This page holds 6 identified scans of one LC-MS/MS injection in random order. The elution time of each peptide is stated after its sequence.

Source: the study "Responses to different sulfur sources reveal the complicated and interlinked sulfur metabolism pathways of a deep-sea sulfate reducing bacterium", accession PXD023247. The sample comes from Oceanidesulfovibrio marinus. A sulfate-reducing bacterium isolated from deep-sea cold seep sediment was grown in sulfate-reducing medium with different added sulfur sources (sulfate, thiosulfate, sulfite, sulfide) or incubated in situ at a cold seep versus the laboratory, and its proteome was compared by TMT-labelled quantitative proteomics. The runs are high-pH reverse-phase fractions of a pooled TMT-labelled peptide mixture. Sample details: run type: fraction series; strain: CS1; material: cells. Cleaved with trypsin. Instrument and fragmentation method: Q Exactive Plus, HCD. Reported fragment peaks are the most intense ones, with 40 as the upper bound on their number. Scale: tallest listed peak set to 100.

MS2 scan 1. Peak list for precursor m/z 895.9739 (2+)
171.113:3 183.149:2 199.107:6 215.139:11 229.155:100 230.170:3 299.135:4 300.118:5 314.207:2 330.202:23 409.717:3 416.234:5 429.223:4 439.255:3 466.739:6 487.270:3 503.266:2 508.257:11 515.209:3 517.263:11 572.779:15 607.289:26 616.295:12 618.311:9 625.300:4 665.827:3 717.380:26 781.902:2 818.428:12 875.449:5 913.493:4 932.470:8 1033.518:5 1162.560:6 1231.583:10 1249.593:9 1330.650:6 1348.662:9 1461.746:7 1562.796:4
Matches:
- [TMT6plex]-ADAMVTGGTESVITPL - high
Identified fragments:
m/z 229.155: y2
m/z 330.202: y3
m/z 416.234: b2
m/z 487.270: b3
m/z 618.311: b4
m/z 717.380: b5
m/z 818.428: b6
m/z 875.449: b7
m/z 932.470: b8
m/z 1033.518: b9
m/z 1162.560: b10
m/z 1249.593: b11
m/z 1348.662: b12
m/z 1461.746: b13
m/z 1562.796: b14
m/z 1231.583: b11-H2O
m/z 1330.650: b12-H2O
m/z 171.113: int TP-CO
m/z 199.107: int TP
m/z 215.139: int IT
m/z 314.207: int VIT
m/z 230.170: cleaved tag
RT (min): 49.8

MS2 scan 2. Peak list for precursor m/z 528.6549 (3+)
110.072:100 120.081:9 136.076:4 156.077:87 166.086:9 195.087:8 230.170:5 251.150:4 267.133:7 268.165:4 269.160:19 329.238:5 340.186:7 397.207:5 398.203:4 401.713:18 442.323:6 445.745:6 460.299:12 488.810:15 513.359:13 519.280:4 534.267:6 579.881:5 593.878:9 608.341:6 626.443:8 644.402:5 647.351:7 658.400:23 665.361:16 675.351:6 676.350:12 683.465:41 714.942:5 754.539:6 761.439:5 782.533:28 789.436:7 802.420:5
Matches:
- [TMT6plex]-VLALGVHGPLELH - high
Identified fragments:
m/z 156.077: y1
m/z 269.160: y2
m/z 398.203: y3
m/z 608.341: y5
m/z 665.361: y6
m/z 802.420: y7
m/z 401.713: y7 2+
m/z 329.238: b1
m/z 442.323: b2
m/z 513.359: b3
m/z 626.443: b4
m/z 683.465: b5
m/z 782.533: b6
m/z 460.299: b7 2+
m/z 488.810: b8 2+
m/z 593.878: b10 2+
m/z 658.400: b11 2+
m/z 714.942: b12 2+
m/z 251.150: y2-H2O
m/z 647.351: y6-H2O
m/z 754.539: a6
m/z 195.087: int HG
m/z 268.165: int GPL
m/z 340.186: int PLE
m/z 397.207: int GPLE
m/z 110.072: imm H
m/z 230.170: cleaved tag
RT (min): 46.0

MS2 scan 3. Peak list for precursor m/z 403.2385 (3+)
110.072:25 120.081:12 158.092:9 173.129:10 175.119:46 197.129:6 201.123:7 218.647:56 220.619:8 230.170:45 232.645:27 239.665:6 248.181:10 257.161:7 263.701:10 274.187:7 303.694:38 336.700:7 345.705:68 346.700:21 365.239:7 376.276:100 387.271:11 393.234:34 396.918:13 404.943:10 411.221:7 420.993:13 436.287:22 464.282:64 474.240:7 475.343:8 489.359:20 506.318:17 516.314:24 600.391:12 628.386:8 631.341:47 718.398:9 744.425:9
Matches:
- [TMT6plex]-PHIDEIVR - high
Identified fragments:
m/z 175.119: y1
m/z 274.187: y2
m/z 387.271: y3
m/z 516.314: y4
m/z 631.341: y5
m/z 744.425: y6
m/z 464.282: b2
m/z 232.645: b2 2+
m/z 346.700: b4 2+
m/z 411.221: b5 2+
m/z 158.092: y1-NH3
m/z 257.161: y2-NH3
m/z 436.287: a2
m/z 110.072: imm H
m/z 230.170: cleaved tag
RT (min): 24.3

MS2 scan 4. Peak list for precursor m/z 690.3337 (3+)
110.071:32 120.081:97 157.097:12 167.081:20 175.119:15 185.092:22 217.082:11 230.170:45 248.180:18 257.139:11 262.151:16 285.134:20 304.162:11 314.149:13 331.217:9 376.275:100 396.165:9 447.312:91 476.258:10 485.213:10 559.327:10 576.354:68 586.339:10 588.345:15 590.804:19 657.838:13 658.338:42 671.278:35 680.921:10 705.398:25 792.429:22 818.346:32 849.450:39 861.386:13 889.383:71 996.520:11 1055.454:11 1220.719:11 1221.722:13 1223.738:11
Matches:
- HFEAGEFAPSFGSEEAK[TMT6plex] - high
Identified fragments:
m/z 376.275: y1
m/z 447.312: y2
m/z 576.354: y3
m/z 705.398: y4
m/z 792.429: y5
m/z 849.450: y6
m/z 996.520: y7
m/z 590.804: y9 2+
m/z 285.134: b2
m/z 485.213: b4
m/z 671.278: b6
m/z 818.346: b7
m/z 889.383: b8
m/z 559.327: y3-NH3
m/z 396.165: b3-H2O
m/z 1055.454: b10-H2O
m/z 257.139: a2
m/z 861.386: a8
m/z 157.097: int PS-CO
m/z 167.081: int PS-H2O
m/z 185.092: int PS
m/z 217.082: int SE
m/z 110.071: imm H
m/z 120.081: imm F
m/z 230.170: cleaved tag
RT (min): 32.7

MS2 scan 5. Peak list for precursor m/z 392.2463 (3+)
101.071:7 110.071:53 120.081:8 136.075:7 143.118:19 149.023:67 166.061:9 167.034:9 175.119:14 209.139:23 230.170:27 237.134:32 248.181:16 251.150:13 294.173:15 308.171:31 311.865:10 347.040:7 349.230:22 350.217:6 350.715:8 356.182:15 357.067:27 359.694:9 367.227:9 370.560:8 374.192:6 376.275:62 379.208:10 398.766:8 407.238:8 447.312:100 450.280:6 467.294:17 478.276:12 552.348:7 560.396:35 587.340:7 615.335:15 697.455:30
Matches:
- AGIHVHLAK[TMT6plex] - high
Identified fragments:
m/z 376.275: y1
m/z 447.312: y2
m/z 560.396: y3
m/z 697.455: y4
m/z 349.230: y4 2+
m/z 398.766: y5 2+
m/z 467.294: y6 2+
m/z 311.865: y6 3+
m/z 552.348: y8 2+
m/z 379.208: b4
m/z 478.276: b5
m/z 615.335: b6
m/z 308.171: b6 2+
m/z 101.071: a2
m/z 450.280: a5
m/z 587.340: a6
m/z 209.139: int HV-CO
m/z 237.134: int HV
m/z 251.150: int IH
m/z 350.217: int IHV
m/z 374.192: int HVH
m/z 407.238: int GIHV
m/z 110.071: imm H
m/z 230.170: cleaved tag
RT (min): 17.8

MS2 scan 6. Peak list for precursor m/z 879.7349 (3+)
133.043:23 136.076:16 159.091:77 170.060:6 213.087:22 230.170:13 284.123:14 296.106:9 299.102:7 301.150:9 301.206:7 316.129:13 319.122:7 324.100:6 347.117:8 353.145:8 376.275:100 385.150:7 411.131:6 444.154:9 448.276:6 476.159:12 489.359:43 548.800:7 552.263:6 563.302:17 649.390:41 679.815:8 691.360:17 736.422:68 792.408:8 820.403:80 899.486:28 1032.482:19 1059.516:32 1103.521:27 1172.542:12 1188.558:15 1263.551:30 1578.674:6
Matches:
- [TMT6plex]-AFN[Deamidated]QEPDAC[Carbamidomethyl]WEC[Carbamidomethyl]YSC[Carbamidomethyl]IK[TMT6plex] - high
Identified fragments:
m/z 376.275: y1
m/z 489.359: y2
m/z 649.390: y3
m/z 736.422: y4
m/z 899.486: y5
m/z 1059.516: y6
m/z 1188.558: y7
m/z 301.206: b1
m/z 448.276: b2
m/z 563.302: b3
m/z 691.360: b4
m/z 820.403: b5
m/z 1032.482: b7
m/z 1103.521: b8
m/z 1263.551: b9
m/z 1578.674: b11
m/z 792.408: a5
m/z 213.087: int PD
m/z 284.123: int PDA
m/z 296.106: int C[Carbamidomethyl]Y-CO
m/z 316.129: int WE
m/z 319.122: int C[Carbamidomethyl]W-CO
m/z 324.100: int C[Carbamidomethyl]Y
m/z 347.117: int C[Carbamidomethyl]W
m/z 411.131: int C[Carbamidomethyl]YS
m/z 444.154: int PDAC[Carbamidomethyl]
m/z 476.159: int C[Carbamidomethyl]WE
m/z 133.043: imm C(cam)
m/z 136.076: imm Y
m/z 159.091: imm W
m/z 230.170: cleaved tag
RT (min): 43.3